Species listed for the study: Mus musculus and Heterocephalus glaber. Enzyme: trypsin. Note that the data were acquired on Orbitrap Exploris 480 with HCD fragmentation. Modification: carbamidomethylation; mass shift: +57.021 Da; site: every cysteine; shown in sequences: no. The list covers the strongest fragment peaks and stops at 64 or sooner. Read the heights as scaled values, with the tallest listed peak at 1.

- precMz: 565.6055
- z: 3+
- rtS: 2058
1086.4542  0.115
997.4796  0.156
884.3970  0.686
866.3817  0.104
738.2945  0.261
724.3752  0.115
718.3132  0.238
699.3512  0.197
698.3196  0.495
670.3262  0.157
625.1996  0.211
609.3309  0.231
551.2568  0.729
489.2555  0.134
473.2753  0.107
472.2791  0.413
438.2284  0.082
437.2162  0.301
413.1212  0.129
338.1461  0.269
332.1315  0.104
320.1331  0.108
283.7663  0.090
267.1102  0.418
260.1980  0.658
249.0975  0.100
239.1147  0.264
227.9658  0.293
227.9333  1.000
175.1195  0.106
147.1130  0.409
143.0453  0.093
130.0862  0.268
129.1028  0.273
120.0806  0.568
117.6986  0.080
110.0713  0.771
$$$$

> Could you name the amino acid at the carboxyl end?
Lysine, K.

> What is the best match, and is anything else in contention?
HEAVNFICDHPDIK
Estimated confidence: 0.99

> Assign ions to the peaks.
imm(H) = 110.0713, b(5) = 551.2568, y(7) = 884.3970, y(2) = 260.1980, imm(F) = 120.0806, b(6) = 698.3196, b(2) = 267.1102, y(4) = 472.2791, y(1) = 147.1130, b(4) = 437.2162, y(1)-H2O = 129.1028, b(3) = 338.1461, y(1)-NH3 = 130.0862, a(2) = 239.1147, b(12)++ = 718.3132, y(5) = 609.3309, y(11)-H2O++ = 670.3262, y(8) = 997.4796, y(6) = 724.3752, b(3)-H2O = 320.1331, y(7)-H2O = 866.3817, b(2)-H2O = 249.0975

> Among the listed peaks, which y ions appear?
y1, y2, y4, y5, y6, y7 and y8.

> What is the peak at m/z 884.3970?
At m/z 884.3970: y(7), corresponding to the last 7 residues (CDHPDIK), charge 1+.

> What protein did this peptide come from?
Methylmalonate-semialdehyde/malonate-semialdehyde dehydrogenase [acylating], mitochondrial (Aldh6a1, A0AAX6NUR8, Heterocephalus glaber), residues 240 to 253 (shared; other genes: 1).